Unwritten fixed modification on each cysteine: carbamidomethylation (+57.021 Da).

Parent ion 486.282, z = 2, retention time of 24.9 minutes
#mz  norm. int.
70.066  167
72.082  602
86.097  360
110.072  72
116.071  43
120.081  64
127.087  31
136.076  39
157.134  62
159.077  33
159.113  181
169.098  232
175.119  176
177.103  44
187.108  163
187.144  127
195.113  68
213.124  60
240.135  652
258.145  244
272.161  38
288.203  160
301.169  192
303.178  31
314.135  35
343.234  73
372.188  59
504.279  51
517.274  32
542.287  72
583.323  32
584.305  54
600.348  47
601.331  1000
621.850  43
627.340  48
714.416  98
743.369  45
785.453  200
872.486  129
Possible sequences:
1) VSALPSELR (almost certain)
Monoisotopic mass: 970.5447 Da
Matched intensity: 82%
Cleavages seen: 7 of 8
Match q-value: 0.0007
Protein match: KOW domain-containing protein (NITINOP_2847, A0A0S4KZD6)
Position in protein: 334-342
Precursor neutral mass: 970.549 Da
Order taken from the database: S6-E7
Matched peaks:
y1	175.12
y2	288.20
y4	504.28
y5	601.33
y5²⁺	301.17
y6	714.42
y7	785.45
y8	872.49
b2	187.11
b3	258.15
y5-H2O	583.32
y5-NH3	584.31
b2-H2O	169.10
b3-H2O	240.14
a2	159.11
int. SA	159.08
int. SAL	272.16
int. PSE	314.14
Imm-P	70.07
Imm-V	72.08
Imm-L/I	86.10

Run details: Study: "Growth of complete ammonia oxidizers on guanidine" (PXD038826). Taxonomy: Candidatus Nitrospira inopinata. Proteolysis: trypsin. Which instrument and fragmentation? Q Exactive HF and HCD.